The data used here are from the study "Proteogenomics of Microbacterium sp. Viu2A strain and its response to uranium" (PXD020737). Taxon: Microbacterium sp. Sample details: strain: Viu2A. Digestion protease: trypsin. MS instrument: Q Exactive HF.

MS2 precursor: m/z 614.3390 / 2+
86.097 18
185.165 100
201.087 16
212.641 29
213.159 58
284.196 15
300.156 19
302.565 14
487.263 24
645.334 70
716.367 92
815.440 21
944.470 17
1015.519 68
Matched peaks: 185.165 a2; 716.367 y7; 645.334 y6; 1015.519 y10; 213.159 b2; 487.263 y4; 815.440 y8; 300.156 int(VAE); 86.097 immonium L/I; 944.470 y9; 201.087 int(AE); 284.196 b3
Best candidate: LVAEVASAPNTR - confident
Modified residues: none
Formula: C52H90N16O18
Precursor mass error: +1.3 ppm
Intensity explained: 92%
Cleavages seen: 6 of 11
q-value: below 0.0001